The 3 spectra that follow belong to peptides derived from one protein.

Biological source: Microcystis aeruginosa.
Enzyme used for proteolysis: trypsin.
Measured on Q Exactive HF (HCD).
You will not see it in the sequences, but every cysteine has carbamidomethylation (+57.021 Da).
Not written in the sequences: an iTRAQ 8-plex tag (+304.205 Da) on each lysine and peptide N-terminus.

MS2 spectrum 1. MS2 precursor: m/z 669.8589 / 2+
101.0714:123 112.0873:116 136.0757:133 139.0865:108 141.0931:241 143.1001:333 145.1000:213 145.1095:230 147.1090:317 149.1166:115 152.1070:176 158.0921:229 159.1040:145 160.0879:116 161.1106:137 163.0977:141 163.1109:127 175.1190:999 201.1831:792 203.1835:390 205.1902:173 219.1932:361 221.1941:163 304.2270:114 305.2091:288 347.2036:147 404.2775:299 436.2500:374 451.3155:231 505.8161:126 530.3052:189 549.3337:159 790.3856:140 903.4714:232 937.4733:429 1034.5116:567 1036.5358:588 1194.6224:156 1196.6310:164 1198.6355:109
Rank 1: MLMENQLR, 0.99
Annotated peaks: {"101.0714": "immonium Q", "112.0873": "immonium R-17", "158.0921": "y1-17", "175.1190": "y1", "436.2500": "b1", "530.3052": "y4", "549.3337": "b2", "790.3856": "y6", "903.4714": "y7"}

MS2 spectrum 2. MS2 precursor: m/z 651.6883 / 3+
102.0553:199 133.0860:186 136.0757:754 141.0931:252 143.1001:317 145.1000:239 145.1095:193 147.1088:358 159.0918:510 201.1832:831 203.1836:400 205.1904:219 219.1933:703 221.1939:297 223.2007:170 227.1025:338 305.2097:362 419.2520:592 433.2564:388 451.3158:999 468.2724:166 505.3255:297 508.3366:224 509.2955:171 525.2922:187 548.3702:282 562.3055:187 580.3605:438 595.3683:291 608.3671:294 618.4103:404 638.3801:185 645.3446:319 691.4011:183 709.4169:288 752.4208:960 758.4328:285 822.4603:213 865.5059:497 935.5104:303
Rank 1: FGVTPEYLM(ox)SGK, 0.99
Annotated peaks: {"102.0553": "immonium E", "136.0757": "immonium Y", "305.2097": "whole tag", "451.3158": "y1", "508.3366": "y2", "509.2955": "b2", "595.3683": "y3", "608.3671": "b3", "691.4011": "b4-18", "709.4169": "b4", "935.5104": "b6"}

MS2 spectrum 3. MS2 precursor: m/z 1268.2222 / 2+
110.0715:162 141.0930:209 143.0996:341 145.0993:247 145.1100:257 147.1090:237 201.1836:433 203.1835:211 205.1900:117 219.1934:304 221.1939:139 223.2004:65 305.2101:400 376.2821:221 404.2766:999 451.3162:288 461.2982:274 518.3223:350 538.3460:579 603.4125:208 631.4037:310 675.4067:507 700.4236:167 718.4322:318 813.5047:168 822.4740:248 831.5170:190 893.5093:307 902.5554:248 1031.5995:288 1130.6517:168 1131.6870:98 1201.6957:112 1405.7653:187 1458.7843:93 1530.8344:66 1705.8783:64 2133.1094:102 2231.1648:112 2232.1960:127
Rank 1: VGGLSIAEVAQEAIAFHSK, 0.99
Annotated peaks: {"110.0715": "immonium H", "305.2101": "whole tag", "376.2821": "a1", "404.2766": "b1", "451.3162": "y1", "461.2982": "b2", "518.3223": "b3", "538.3460": "y2", "603.4125": "a4", "631.4037": "b4", "675.4067": "y3", "700.4236": "b5-18", "718.4322": "b5", "813.5047": "b6-18", "822.4740": "y4", "831.5170": "b6", "893.5093": "y5", "902.5554": "b7", "1031.5995": "b8", "1130.6517": "b9", "1201.6957": "b10", "1405.7653": "y10", "1458.7843": "b12"}

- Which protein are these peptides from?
  glutamate synthase (ferredoxin) (glsF, B0JJU1).